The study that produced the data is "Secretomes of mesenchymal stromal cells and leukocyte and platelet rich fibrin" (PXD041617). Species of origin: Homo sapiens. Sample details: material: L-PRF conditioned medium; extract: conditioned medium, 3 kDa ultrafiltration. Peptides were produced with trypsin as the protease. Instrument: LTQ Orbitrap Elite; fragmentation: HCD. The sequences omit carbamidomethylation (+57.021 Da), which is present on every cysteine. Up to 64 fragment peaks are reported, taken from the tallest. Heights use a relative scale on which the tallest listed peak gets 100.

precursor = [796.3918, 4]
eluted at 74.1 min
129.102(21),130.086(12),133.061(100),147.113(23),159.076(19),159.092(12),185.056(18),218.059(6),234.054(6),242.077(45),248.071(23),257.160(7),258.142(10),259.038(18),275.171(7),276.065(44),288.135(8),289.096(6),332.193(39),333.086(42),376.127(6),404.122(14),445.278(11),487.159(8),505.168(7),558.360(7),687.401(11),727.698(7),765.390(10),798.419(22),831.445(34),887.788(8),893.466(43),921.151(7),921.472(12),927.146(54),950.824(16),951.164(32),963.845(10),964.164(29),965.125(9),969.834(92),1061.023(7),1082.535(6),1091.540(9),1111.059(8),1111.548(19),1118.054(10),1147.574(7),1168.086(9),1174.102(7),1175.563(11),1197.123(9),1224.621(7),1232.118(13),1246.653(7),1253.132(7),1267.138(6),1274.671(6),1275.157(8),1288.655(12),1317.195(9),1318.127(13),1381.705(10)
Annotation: y1 +K (147.113), y2 +Q (275.171), y3 +G (332.193), y4 +I (445.278), y5 +L (558.360), y6 +E (687.401), y19 3+ (727.698), y20 2+ +L (1147.574), y20 3+ (765.390), y21 2+ +V (1197.123), y21 3+ (798.419), y22 2+ +V (1246.653), y22 3+ (831.445), y23 3+ +W (893.466), y24 3+ +T (927.146), y25 3+ +A (950.824), y26 3+ +G (969.834), b2 +DC (276.065), b3 +G (333.086), b4 +A (404.122), b5 +T (505.168), y1-H2O (129.102), y1-NH3 (130.086), y2-H2O (257.160), y2-NH3 (258.142), y19-NH3 2+ (1082.535), y24-NH3 2+ (1381.705), b5-H2O (487.159), a2 (248.071), a4 (376.127), internal-CG (218.059), internal-TW (288.135), internal-CGA (289.096), W immonium (159.092), y25 3+ isotope (951.164)
Shortlist:
  DCGATWVVLGHSERRHVFGESDELIGQK: secure, 99%
Calculated mass: 3181.5363 Da; Error: +0.6 ppm; Bond coverage: 14 of 27; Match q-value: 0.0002; Source protein: Triosephosphate isomerase (TPI1, P60174); Neutral mass: 3181.538 Da; Residues the ladder does not order: D1-C2, G10-D22